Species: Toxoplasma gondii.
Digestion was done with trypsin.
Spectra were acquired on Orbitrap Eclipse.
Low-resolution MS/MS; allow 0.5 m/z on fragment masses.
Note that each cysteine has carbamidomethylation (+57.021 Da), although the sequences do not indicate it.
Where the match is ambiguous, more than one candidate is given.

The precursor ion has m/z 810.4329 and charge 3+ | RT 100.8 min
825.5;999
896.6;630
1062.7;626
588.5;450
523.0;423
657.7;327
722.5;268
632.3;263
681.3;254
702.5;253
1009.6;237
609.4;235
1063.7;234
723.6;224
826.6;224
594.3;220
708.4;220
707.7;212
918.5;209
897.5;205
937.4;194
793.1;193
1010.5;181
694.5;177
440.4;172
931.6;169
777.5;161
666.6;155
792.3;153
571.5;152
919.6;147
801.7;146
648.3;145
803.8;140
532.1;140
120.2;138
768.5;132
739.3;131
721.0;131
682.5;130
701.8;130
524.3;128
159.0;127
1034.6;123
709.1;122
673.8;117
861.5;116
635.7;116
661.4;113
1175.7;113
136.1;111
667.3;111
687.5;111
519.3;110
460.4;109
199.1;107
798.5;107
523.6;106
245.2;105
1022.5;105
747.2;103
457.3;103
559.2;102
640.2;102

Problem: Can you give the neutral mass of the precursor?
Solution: Take the m/z, subtract 1.00728, multiply what remains by 3, and you get 2428.277 Da.

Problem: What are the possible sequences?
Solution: {"FPPPAVLPVSGLSSALAGSSASFGGR": "almost certain"}

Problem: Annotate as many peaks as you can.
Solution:
120.2  imm. F
245.2  b(2)
523.0  y(5) or b(11)-H2O^2
588.5  b(12)^2
594.3  y(6)
609.4  b(6)
632.3  b(13)^2
666.6  b(14)-H2O^2
681.3  y(7)
722.5  b(7)
768.5  y(8)
825.5  y(9)
826.6  y(9) 13C
896.6  y(10)
897.5  y(10) 13C
918.5  b(9) or b(20)^2
1009.6  y(11)
1010.5  y(11) 13C
1062.7  b(11)
1063.7  b(11) 13C
1175.7  b(12)

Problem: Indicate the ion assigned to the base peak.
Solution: The peak at m/z 825.5 belongs to y(9), i.e. the last 9 residues (GSSASFGGR), charge 1+.